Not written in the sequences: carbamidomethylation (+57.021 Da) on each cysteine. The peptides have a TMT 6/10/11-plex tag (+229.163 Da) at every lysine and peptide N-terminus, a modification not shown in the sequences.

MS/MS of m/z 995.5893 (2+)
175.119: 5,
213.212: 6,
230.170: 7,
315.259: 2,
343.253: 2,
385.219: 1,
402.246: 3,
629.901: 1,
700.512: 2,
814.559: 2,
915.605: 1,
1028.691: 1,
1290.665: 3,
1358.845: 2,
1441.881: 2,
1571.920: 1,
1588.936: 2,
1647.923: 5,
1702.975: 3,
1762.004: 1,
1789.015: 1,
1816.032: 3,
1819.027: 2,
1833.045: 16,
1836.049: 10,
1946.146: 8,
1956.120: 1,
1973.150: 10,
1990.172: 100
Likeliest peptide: LKNTLTQTTENLR (0.99)
Formula: C80[13C]8H154N22[15N]2O27
Calculated mass: 1989.1624 Da
Precursor mass error: +0.8 ppm
Bond coverage: 9 of 12
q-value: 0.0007
Neutral mass: 1989.164 Da
Stretches of unproven order: T6-T8, T9-E10
Assigned peaks: y1 at 175.119; y3 at 402.246; y11 at 1290.665; y12 at 1647.923; b1 at 343.253; b2 at 700.512; b3 at 814.559; b4 at 915.605; b5 at 1028.691; b8 at 1358.845; b10 at 1588.936; b11 at 1702.975; y3-NH3 at 385.219; b9-H2O at 1441.881; b10-NH3 at 1571.920; a1 at 315.259; parent at 1990.172; whole tag at 230.170

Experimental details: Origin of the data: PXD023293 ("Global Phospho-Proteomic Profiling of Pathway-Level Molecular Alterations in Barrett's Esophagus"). Organism of origin: Homo sapiens. Proteolysis was carried out with trypsin. The instrument in this experiment was Q Exactive HF-X. Peaks come from MaxQuant's processed lists, in which most multiply charged fragments are given as 1+.